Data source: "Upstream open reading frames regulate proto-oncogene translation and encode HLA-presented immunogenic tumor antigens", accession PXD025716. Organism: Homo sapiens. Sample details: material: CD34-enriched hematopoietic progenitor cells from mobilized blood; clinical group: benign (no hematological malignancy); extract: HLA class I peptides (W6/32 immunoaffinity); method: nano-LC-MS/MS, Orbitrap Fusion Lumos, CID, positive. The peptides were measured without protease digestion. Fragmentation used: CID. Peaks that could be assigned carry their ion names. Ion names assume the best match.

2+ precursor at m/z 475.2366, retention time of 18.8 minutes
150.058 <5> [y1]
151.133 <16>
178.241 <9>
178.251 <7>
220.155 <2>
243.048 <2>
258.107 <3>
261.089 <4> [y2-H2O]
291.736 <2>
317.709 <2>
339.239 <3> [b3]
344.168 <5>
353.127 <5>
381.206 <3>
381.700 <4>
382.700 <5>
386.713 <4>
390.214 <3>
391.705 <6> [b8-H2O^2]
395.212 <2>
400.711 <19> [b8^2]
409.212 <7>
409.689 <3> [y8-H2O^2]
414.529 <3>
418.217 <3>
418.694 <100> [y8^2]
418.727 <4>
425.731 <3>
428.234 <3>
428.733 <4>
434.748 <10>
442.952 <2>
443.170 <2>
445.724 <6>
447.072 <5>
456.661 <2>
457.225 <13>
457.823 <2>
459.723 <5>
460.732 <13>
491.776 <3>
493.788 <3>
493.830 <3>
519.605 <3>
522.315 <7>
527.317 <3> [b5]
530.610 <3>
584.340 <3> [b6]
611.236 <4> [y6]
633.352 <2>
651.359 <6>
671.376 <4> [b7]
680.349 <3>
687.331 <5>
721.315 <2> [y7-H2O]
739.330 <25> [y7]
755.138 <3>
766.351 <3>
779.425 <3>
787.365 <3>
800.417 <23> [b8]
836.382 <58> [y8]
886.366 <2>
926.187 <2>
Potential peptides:
- IPKTSGSEM | 99%
Modified residues: none; Chemical formula: C39H68N10O15S; Theoretical neutral mass: 948.4586 Da; Precursor error: +0.0 ppm; Bond coverage: 7 of 8; Protein: Transcriptional regulator Kaiso (ZBTB33, Q86T24); Protein's organism: Homo sapiens; Measured neutral mass: 948.459 Da; Order taken from the database: T4-S5